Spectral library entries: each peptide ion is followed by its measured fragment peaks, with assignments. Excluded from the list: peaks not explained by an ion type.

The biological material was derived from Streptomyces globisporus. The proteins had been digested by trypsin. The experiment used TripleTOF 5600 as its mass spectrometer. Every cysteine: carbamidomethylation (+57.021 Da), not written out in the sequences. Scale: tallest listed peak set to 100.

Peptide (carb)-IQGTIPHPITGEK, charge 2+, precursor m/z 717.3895
86.10 61 imm. L/I
101.07 54 imm. Q
129.10 89 a1
147.12 21 y1
157.10 31 b1
235.12 39 internal-PH
285.16 38 b2
333.18 18 y3
342.18 18 b3
382.21 26 y7-H2O 2+
400.22 14 internal-QGTI
425.22 44 b4-H2O
434.23 15 y4
443.23 17 b4
445.26 11 internal-IPHP
538.29 11 b5-H2O
630.33 9 y12-H2O 2+
630.82 26 y12-NH3 2+
639.34 12 y12 2+
644.34 61 b12 2+
644.36 99 y6
708.88 11 precursor-NH3 2+
763.40 9 y7-H2O
878.48 100 y8
991.57 12 y9
1149.63 30 y11
1259.67 21 y12-H2O
Chance of being right: 90%